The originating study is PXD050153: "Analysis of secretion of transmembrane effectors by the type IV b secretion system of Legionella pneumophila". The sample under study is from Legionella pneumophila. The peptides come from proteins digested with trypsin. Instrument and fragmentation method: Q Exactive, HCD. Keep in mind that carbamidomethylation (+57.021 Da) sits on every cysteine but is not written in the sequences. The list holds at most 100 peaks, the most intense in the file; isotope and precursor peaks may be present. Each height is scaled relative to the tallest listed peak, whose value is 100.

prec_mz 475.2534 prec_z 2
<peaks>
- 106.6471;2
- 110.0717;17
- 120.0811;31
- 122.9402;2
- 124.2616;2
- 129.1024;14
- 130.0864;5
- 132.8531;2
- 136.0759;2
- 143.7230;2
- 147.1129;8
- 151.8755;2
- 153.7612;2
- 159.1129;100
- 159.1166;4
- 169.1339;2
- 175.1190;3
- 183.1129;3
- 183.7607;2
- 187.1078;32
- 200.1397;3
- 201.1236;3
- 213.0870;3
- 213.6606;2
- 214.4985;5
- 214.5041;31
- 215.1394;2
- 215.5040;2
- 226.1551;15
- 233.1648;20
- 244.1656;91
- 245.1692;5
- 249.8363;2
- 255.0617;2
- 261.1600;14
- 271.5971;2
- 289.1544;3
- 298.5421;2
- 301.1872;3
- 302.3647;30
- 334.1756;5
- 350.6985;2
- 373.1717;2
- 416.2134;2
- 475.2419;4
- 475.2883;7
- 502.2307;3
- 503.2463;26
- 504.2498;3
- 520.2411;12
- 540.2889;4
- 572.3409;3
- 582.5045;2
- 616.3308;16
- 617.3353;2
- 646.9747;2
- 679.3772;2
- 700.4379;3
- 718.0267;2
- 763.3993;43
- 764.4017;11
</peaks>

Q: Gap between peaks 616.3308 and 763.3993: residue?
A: With a residue mass of 147.0684, phenylalanine (F) matches the gap of 147.0685.

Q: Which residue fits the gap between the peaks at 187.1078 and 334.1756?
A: The gap amounts to 147.0678; the matching residue is phenylalanine (F) at residue mass 147.0684.

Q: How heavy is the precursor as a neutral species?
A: 948.492 Da. Working: subtract the proton mass 1.00728 from the m/z, then multiply by 2.

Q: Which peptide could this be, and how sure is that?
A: SVFLSGDPK
Assignment confidence: 99%

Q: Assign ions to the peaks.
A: immonium F (120.0811) | y1-H2O (129.1024) | y1-NH3 (130.0864) | y1 (147.1129) | a2 (159.1129) | internal LS-H2O (183.1129) | b2 (187.1078) | internal LS (201.1236) | internal DP (213.0870) | y2-H2O (226.1551) | internal FL-CO (233.1648) | y2 (244.1656) | y2 iso1 (245.1692) | internal FL (261.1600) | b3 (334.1756) | internal LSGD (373.1717) | y4 (416.2134) | y5 (503.2463) | y5 iso1 (504.2498) | y6 (616.3308) | y6 iso1 (617.3353) | y7 (763.3993) | y7 iso1 (764.4017)

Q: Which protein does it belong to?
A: Acyl-coenzyme A dehydrogenase (C3928_02155, A0A2S6F714), residues 711 to 719; it is shared, with other genes numbering 1.